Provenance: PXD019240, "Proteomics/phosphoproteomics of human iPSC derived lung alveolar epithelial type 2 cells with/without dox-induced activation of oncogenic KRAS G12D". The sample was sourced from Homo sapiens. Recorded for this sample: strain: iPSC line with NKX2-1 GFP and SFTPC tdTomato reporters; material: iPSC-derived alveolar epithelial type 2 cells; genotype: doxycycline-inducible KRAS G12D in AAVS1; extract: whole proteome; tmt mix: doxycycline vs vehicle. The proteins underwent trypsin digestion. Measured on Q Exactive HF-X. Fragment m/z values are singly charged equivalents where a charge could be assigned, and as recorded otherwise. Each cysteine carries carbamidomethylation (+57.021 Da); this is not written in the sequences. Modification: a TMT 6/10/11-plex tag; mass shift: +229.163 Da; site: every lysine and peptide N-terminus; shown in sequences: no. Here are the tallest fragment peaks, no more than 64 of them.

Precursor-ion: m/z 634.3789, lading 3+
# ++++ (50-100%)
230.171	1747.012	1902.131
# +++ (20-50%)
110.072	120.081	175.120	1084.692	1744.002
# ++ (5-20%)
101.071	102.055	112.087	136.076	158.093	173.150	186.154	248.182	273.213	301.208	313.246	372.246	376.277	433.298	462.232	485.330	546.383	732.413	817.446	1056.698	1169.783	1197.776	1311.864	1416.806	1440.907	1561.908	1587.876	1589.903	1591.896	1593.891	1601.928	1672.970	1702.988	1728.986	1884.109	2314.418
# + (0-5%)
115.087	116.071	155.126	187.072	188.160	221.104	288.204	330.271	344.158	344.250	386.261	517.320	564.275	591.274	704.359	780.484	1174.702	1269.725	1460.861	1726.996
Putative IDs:
1. AAINQKLIETGER (prob. 0.99)
Mods: only the fixed ones
Precursor error: +0.1 ppm
Bonds covered: 9 of 12
Species: Homo sapiens
What each peak is:
101.071	imm(Q)
102.055	imm(E)
112.087	imm(R-NH3)
158.093	y1-NH3
175.120	y1
230.171	whole tag
273.213	a1
301.208	b1
344.158	y3-NH3
344.250	a2
372.246	b2
462.232	y4
485.330	b3
591.274	y5
704.359	y6
817.446	y7
1056.698	a6
1084.692	b6
1169.783	a7
1174.702	y8
1197.776	b7
1416.806	y10